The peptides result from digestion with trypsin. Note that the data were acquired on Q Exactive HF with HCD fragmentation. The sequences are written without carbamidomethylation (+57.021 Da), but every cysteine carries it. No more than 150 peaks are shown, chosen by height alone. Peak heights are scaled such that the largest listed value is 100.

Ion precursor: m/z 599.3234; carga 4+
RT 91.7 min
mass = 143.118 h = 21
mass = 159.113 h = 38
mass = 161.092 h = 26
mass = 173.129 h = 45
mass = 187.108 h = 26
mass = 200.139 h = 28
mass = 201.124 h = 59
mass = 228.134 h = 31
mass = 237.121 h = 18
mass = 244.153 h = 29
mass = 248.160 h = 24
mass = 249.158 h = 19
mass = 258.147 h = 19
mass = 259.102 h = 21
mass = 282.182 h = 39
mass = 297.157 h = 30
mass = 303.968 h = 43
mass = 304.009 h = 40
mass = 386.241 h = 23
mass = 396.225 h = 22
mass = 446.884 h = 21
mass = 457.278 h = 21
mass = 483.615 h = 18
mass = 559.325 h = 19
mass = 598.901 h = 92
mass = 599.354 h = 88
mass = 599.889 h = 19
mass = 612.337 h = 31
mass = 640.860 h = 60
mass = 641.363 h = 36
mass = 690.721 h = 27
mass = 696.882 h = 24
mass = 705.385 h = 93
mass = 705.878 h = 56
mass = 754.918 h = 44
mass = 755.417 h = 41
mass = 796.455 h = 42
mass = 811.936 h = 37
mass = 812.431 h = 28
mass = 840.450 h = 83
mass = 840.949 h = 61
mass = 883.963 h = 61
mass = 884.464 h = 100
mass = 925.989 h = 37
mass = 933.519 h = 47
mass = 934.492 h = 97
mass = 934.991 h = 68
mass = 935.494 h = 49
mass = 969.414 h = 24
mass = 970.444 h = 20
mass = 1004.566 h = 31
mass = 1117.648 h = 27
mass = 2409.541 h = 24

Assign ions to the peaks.
248.160 = y2, 612.337 = y5, 796.455 = y7, 933.519 = y8, 1004.566 = y9, 1117.648 = y10, 559.325 = y10^2+, 640.860 = y11^2+, 705.385 = y12^2+, 754.918 = y13^2+, 811.936 = y14^2+, 840.450 = y15^2+, 883.963 = y16^2+, 934.492 = y17^2+, 201.124 = b2, 457.278 = y4-H2O, 925.989 = y17-NH3^2+, 282.182 = b3-H2O, 173.129 = a2, 159.113 = int(SV-CO), 187.108 = int(SV), 200.139 = int(QV-CO), 228.134 = int(QV), 258.147 = int(SVA), 259.102 = int(SGN), 641.363 = y11^2+ 13C, 755.417 = y13^2+ 13C, 812.431 = y14^2+ 13C, 840.949 = y15^2+ 13C, 884.464 = y16^2+ 13C, 934.991 = y17^2+ 13C, 935.494 = y17^2+ 13C2

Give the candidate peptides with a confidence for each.
ISVAGVTSGNVEYLAHAIHQVTK
Conf.: confident, 99%

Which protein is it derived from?
Aspartate aminotransferase (got2b, Q7ZWF5), residues 406 to 428.

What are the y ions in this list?
y2, y5, y7, y8, y9, y10, y11, y12, y13, y14, y15, y16 and y17.

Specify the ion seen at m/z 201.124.
The ion b2 gives the peak at m/z 201.124; it corresponds to the first 2 residues (IS), charge 1+.

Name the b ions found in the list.
b2.